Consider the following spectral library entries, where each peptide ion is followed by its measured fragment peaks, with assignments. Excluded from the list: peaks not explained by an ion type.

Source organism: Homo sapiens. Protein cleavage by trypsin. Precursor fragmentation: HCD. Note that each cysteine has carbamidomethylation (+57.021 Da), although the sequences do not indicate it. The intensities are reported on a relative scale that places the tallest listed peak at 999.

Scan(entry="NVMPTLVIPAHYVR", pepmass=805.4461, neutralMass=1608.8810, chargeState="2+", data=[(110.071,134,"Imm-H"),(136.076,168,"Imm-Y"),(169.097,60,"int(PA)"),(175.119,137,"y1"),(181.097,60,"int(PT-H2O)"),(186.124,475,"a2"),(199.108,88,"int(PT)"),(214.118,698,"b2"),(215.139,98,"int(TL)"),(294.181,97,"int(PTL-H2O)"),(312.191,121,"int(PTL)"),(345.158,200,"b3"),(411.260,202,"int(PTLV)"),(524.343,84,"int(PTLVI)"),(633.378,178,"y11++"),(725.368,60,"y6-NH3"),(742.399,869,"y6"),(855.482,442,"y7"),(954.553,366,"y8"),(1067.632,87,"y9"),(1168.683,87,"y10"),(1265.736,999,"y11"),(1396.772,90,"y12")])
Certainty: 99%

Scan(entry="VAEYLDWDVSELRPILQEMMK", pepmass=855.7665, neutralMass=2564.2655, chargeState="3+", data=[(129.102,297,"y1-H2O"),(136.075,623,"Imm-Y"),(143.118,696,"a2"),(147.112,455,"y1"),(159.091,316,"Imm-W"),(171.113,999,"b2"),(199.180,178,"int(IL-CO)"),(201.087,236,"int(AE)"),(201.123,350,"int(LD-CO)"),(215.139,162,"int(EL-CO)"),(227.175,208,"int(IL)"),(229.118,183,"int(LD)"),(242.150,144,"int(LQ)"),(243.134,142,"int(EL)"),(265.118,159,"int(EY-CO)"),(278.153,225,"y2"),(293.113,159,"int(EY)"),(300.155,599,"b3"),(364.150,294,"int(AEY)"),(409.194,127,"y3"),(463.219,158,"b4"),(737.887,162,"y12++"),(787.430,188,"y13++"),(844.937,253,"y14++"),(845.445,303,"y14++ isotope"),(937.978,538,"y15++"),(989.507,156,"y8"),(995.491,855,"y16++"),(1052.032,500,"y17++"),(1133.571,323,"y18++"),(1189.583,146,"y19-NH3++"),(1198.087,181,"y19++"),(1198.590,296,"y19++ isotope")])
Certainty: 99%

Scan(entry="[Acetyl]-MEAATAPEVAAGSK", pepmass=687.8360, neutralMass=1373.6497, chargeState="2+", data=[(129.103,48,"y1-H2O"),(146.064,102,"a1"),(147.113,49,"y1"),(173.093,26,"int(AT)"),(174.059,317,"b1"),(183.078,20,"int(EA-H2O)"),(201.088,45,"int(EA)"),(216.098,45,"int(AGS)"),(226.120,65,"int(AAT-H2O)"),(227.103,26,"int(PE)"),(244.130,28,"int(AAT)"),(272.124,28,"int(EAA)"),(291.166,58,"y3"),(303.102,748,"b2"),(326.172,51,"int(PEV)"),(346.145,21,"a3"),(362.204,101,"y4"),(374.139,773,"b3"),(379.707,79,"y8++"),(433.240,113,"y5"),(445.176,247,"b4"),(468.245,20,"int(PEVAA)"),(492.264,48,"y11-H2O++"),(525.269,18,"int(PEVAAG)"),(528.216,274,"b5-H2O"),(532.311,82,"y6"),(546.225,59,"b5"),(592.298,22,"y13-H2O++"),(599.247,101,"b6-H2O"),(661.350,21,"y7"),(740.396,48,"y8-H2O"),(758.407,999,"y8"),(829.445,369,"y9"),(912.479,17,"y10-H2O"),(930.492,558,"y10"),(983.515,71,"y11-H2O"),(1001.527,287,"y11"),(1054.558,46,"y12-H2O"),(1072.567,78,"y12")])
Certainty: 99%